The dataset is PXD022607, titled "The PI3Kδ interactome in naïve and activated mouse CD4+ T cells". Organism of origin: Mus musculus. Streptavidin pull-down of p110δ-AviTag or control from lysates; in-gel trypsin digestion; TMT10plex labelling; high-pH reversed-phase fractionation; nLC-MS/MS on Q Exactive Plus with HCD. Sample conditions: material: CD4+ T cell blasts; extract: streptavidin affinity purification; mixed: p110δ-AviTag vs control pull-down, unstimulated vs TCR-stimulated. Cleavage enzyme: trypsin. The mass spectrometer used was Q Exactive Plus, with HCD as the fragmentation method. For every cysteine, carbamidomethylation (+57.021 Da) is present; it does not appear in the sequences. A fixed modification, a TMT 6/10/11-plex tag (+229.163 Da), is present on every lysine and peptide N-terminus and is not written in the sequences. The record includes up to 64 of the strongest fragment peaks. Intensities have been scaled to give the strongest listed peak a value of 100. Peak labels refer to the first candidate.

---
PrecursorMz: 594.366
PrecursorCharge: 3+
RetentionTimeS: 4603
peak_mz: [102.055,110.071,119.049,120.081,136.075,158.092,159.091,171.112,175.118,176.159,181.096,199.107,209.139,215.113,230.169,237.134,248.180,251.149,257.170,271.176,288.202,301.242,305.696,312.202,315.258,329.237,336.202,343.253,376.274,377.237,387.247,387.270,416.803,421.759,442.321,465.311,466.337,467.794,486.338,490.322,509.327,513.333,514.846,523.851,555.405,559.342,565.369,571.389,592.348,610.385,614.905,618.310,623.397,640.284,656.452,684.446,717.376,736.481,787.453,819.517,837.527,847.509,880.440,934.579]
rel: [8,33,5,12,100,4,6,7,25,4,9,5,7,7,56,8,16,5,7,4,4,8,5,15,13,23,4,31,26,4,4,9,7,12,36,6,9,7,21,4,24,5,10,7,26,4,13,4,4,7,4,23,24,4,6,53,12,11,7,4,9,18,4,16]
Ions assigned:
- 175.118: y1
- 288.202: y2
- 387.270: y3
- 486.338: y4
- 623.397: y5
- 312.202: y5²⁺
- 736.481: y6
- 837.527: y7
- 934.579: y8
- 467.794: y8²⁺
- 329.237: b1
- 442.321: b2
- 555.405: b3
- 684.446: b4
- 847.509: b5
- 158.092: y1-NH3
- 271.176: y2-NH3
- 819.517: y7-H2O
- 301.242: a1
- 656.452: a4
- 171.112: int(PT-CO)
- 181.096: int(PT-H2O)
- 199.107: int(PT)
- 209.139: int(HV-CO)
- 237.134: int(HV)
- 251.149: int(LH)
- 336.202: int(HVV)
- 102.055: imm E
- 110.071: imm H
- 136.075: imm Y
- 230.169: whole tag
Peptide call: VIIEYPTLHVVLR (confidence 0.99)
PTMs: only the fixed ones
Chemical formula: C82[13C]4H142N19[15N]O20
Explained intensity: 65%
Cleavages seen: 12 of 12
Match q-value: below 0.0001
Taxon: Mus musculus
Order not shown by the fragments: none